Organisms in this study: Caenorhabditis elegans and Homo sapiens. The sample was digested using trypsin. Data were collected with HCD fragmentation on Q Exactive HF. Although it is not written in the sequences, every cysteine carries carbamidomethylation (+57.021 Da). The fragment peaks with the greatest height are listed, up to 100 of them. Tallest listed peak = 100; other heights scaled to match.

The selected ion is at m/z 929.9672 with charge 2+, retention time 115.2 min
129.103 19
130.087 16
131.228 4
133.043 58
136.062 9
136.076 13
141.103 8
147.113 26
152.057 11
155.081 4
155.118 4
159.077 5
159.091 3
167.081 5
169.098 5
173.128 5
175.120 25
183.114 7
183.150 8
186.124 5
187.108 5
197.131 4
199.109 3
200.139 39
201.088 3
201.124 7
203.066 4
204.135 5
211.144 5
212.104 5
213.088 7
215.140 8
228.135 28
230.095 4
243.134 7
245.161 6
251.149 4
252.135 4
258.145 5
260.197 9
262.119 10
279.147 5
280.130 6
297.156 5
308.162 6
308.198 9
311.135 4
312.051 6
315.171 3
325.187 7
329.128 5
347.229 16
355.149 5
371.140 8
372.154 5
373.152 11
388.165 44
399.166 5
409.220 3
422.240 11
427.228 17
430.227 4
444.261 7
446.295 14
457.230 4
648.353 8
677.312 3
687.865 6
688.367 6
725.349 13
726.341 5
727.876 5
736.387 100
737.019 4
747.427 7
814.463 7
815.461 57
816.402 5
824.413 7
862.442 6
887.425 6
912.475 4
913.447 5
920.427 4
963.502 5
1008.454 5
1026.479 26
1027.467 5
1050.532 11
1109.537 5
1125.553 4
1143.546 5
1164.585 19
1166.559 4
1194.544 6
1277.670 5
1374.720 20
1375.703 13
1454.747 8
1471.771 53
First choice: NLCPPINSTDVSDVSIK
Confidence in the match: 0.99
Molecular formula: C78H131N21O29S; Precursor mass error: +3.0 ppm; Bond coverage: 14 of 16; From protein: Major sperm protein (CELE_F36D3.4, O45462); Species: Caenorhabditis elegans; Precursor neutral mass: 1857.920 Da
Identified fragments:
y1-H2O: 129.103
y1-NH3: 130.087
imm. C(cam): 133.043
y1: 147.113
internal-VS-H2O: 169.098
internal-SI-CO: 173.128
internal-SI-H2O: 183.114
internal-PI-CO: 183.150
internal-VS: 187.108
a2: 200.139
internal-SI: 201.124
internal-SD: 203.066
internal-PI: 211.144
b2: 228.135
y2: 260.197
internal-PPI: 308.198
internal-PIN: 325.187
y3: 347.229
b3-NH3: 371.140
b3: 388.165
internal-PPIN: 422.240
y4: 446.295
y6: 648.353
y13++: 687.865
y13++ isotope: 688.367
y14-NH3++: 727.876
y14++: 736.387
y7: 747.427
y15++: 816.402
y8: 862.442
y9: 963.502
y10: 1050.532
y11: 1164.585
b11-NH3: 1194.544
y12: 1277.670
y13: 1374.720
y14-NH3: 1454.747
y14: 1471.771